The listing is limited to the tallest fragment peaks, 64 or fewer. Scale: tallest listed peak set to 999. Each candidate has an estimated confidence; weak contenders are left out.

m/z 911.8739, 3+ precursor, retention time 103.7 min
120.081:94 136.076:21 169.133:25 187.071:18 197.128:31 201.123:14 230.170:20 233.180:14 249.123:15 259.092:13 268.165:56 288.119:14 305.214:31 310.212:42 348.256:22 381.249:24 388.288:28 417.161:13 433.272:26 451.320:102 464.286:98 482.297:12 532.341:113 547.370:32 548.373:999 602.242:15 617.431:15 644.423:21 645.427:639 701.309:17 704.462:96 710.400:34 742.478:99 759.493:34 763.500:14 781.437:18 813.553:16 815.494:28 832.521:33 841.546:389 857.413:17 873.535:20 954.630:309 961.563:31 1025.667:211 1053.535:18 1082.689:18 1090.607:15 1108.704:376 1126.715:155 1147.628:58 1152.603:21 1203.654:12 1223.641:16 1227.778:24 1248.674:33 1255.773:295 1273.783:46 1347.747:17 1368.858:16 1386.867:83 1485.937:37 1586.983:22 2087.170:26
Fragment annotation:
| m/z | ion |
|---|---|
| 451.320 | y1 +K(tmtpro) |
| 548.373 | y2 +P |
| 704.462 | y4 +GV |
| 832.521 | y5 +Q |
| 961.563 | y6 +E |
| 1090.607 | y7 +E |
| 1147.628 | y8 +G |
| 1248.674 | y9 +T |
| 1347.747 | y10 +V |
| 433.272 | b2 +(tmtpro)-GA |
| 532.341 | b3 +V |
| 645.427 | b4 +I |
| 742.478 | b5 +P |
| 841.546 | b6 +V |
| 954.630 | b7 +L |
| 1025.667 | b8 +A |
| 1126.715 | b9 +T |
| 1273.783 | b10 +F |
| 1386.867 | b11 +I |
| 1485.937 | b12 +V |
| 1586.983 | b13 +T |
| 2087.170 | b18 |
| 815.494 | y5-NH3 |
| 1108.704 | b9-H2O |
| 1255.773 | b10-H2O |
| 1368.858 | b11-H2O |
| 617.431 | a4 |
| 813.553 | a6 |
| 169.133 | int PV-CO |
| 187.071 | int GE |
| 197.128 | int PV |
| 201.123 | int VT |
| 249.123 | int TF |
| 259.092 | int EE |
| 288.119 | int TGE |
| 310.212 | int VIP |
| 381.249 | int AVIP |
| 417.161 | int TGEE |
| 482.297 | int PVLAT |
| 120.081 | immonium F |
| 305.214 | intact tag |
Candidates, best first:
  (tmtpro)-GAVIPVLATFIVTGEEQGVPK(tmtpro)	0.99
From protein: Methylmalonyl-CoA mutase, mitochondrial (Mmut, D3ZKG1); Residues: 273-293; Neutral mass: 2732.600 Da; Cleavage: one end was not made by the enzyme

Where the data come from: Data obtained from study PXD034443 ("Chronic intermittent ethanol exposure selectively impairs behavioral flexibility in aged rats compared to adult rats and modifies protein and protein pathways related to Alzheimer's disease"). Taxon: Rattus norvegicus. Conditions of this sample: material: hippocampus; time: aged (70 weeks old at start); tmt mix: ethanol gavage and water gavage rats; fraction: 19. Proteins were proteolysed with trypsin. MS/MS acquired on Q Exactive HF.